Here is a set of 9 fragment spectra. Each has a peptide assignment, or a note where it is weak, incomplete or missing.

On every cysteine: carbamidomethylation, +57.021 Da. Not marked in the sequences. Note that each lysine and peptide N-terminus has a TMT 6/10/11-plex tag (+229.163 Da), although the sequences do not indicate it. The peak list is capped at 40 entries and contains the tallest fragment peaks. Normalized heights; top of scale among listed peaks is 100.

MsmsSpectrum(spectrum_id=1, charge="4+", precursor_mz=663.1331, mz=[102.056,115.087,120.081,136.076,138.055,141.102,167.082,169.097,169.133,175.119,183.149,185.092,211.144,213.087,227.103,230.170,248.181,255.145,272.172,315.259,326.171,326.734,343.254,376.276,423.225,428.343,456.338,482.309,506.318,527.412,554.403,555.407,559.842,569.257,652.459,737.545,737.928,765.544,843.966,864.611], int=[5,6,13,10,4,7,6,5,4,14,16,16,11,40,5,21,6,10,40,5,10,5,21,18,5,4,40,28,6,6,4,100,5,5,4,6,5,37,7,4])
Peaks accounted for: 175.119 y1 +R, 272.172 y2 +P, 482.309 y4 +PL, 343.254 b1 +L, 456.338 b2 +L, 555.407 b3 +V, 652.459 b4 +P, 765.544 b5 +L, 864.611 b6 +V, 255.145 y2-NH3, 559.842 y10-H3PO4++, 737.928 y13-H3PO4++, 843.966 y15-H3PO4++, 315.259 a1, 428.343 a2, 527.412 a3, 737.545 a5, 183.149 internal PL-CO, 185.092 internal PD-CO, 211.144 internal PL, 213.087 internal PD, 326.171 internal PDL, 569.257 internal PDLQD, 230.170 tag ion
Peptide: LLVPLVPDLQDVAQLRS[Phospho]PLPR picked at isotope +1
Estimated probability: 0.99
Chemical formula: C115[13C]4H204N30[15N]O34P; Organism: Homo sapiens

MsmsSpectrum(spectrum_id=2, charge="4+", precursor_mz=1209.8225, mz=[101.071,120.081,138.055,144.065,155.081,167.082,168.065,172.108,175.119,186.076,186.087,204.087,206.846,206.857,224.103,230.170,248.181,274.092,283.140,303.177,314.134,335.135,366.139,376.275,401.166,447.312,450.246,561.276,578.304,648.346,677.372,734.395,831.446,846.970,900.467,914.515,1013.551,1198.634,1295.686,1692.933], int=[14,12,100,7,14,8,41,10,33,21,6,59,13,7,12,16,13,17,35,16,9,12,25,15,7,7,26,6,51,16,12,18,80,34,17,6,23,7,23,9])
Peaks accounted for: none made
Peptide: no reliable match

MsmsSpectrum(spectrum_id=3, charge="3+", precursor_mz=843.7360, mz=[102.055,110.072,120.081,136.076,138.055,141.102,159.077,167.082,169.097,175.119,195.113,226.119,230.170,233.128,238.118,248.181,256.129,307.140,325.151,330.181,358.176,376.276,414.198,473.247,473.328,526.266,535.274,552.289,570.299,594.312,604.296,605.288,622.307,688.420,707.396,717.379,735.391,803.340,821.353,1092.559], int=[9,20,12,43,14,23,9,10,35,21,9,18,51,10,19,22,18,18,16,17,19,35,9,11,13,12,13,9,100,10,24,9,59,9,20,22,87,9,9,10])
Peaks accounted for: none made
Peptide: no reliable match

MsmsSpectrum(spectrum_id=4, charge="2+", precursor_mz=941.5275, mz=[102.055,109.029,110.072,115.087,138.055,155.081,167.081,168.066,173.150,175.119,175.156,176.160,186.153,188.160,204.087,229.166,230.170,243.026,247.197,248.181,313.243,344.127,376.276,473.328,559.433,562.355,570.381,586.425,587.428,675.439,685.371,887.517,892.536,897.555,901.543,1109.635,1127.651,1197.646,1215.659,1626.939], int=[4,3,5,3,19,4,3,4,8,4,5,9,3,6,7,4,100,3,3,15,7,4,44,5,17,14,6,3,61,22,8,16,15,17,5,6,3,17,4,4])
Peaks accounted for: 376.276 y1 +K, 562.355 y2 +W, 675.439 y3 +L, 887.517 y5 +PD, 587.428 b1 +K, 1197.646 y9-H3PO4, 897.555 b5-H3PO4, 1109.635 b7-H3PO4, 559.433 a1, 892.536 precursor-H3PO4++, 230.170 tag ion
Peptide: KPSGS[Phospho]PDLWK
Estimated probability: 0.85
Other possibilities: KPS[Phospho]GSPDLWK, probability 0.10
Too few site-determining ions to place the modification firmly.
Chemical formula: C75[13C]12H140N16[15N]3O24P; Organism: Homo sapiens

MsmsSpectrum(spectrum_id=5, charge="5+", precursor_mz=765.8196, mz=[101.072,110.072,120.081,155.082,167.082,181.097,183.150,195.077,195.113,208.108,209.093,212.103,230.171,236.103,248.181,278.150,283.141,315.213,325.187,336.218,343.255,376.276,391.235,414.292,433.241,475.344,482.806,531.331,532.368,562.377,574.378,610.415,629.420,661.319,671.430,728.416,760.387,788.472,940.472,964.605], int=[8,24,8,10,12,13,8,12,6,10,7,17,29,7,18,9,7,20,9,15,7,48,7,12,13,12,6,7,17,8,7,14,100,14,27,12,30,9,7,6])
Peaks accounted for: none made
Peptide: unassigned

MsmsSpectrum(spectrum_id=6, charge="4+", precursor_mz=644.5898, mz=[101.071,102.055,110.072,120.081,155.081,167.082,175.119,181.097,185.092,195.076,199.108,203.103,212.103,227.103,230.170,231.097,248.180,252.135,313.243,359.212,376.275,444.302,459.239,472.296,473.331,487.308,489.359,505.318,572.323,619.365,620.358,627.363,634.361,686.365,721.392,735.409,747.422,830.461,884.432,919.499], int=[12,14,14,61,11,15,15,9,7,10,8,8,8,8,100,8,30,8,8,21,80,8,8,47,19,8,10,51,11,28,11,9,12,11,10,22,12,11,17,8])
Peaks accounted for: none made
Peptide: no confident match

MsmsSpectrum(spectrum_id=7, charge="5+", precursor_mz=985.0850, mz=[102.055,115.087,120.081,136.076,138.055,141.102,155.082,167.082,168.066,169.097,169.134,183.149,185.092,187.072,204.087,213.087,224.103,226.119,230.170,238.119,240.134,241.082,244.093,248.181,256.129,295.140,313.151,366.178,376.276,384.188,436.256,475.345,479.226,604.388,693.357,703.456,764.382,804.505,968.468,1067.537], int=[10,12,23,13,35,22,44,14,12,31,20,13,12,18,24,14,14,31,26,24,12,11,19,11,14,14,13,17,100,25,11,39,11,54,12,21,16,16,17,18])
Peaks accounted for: none made
Peptide: unknown

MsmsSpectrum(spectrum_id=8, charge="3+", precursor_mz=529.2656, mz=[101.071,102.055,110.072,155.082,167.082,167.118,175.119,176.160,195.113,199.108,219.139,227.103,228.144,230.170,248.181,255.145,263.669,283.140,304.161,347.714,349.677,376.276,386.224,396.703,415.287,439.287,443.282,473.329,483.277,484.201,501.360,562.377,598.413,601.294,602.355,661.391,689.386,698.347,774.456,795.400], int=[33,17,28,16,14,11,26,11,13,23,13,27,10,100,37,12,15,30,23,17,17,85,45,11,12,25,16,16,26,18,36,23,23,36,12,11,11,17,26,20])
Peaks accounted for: 175.119 y1 +R, 304.161 y2 +E, 601.294 y5 +PAE, 698.347 y6 +P, 349.677 y6++, 795.400 y7 +P, 484.201 b2 +SS[Phospho], 386.224 b2-H3PO4, 483.277 b3-H3PO4, 102.055 immonium E, 230.170 tag ion
Peptide: SS[Phospho]PPLPPPAEER
Estimated probability: 0.85
Other possibilities: S[Phospho]SPPLPPPAEER, probability 0.15
Too few site-determining ions to place the modification firmly.
Chemical formula: C64[13C]4H110N16[15N]O24P; Organism: Homo sapiens

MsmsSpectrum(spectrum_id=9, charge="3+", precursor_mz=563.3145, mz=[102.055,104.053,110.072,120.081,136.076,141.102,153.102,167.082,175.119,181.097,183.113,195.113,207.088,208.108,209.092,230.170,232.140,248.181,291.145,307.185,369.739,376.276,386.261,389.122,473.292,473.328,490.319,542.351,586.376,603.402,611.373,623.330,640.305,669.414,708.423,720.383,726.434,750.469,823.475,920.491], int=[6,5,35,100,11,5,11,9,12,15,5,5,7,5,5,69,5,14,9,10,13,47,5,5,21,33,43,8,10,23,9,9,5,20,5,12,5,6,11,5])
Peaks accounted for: 376.276 y1 +K, 490.319 y2 +N, 603.402 y3 +L, 750.469 y4 +F, 473.292 y2-NH3, 586.376 y3-NH3, 307.185 b4-H3PO4++, 120.081 immonium F, 230.170 tag ion
Peptide: RASS[Phospho]LNFLNK
Estimated probability: 0.60
Other possibilities: RAS[Phospho]SLNFLNK, probability 0.35
Too few site-determining ions to place the modification firmly.
Organism: Homo sapiens

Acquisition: Sample species: Homo sapiens. MS/MS acquired on Q Exactive.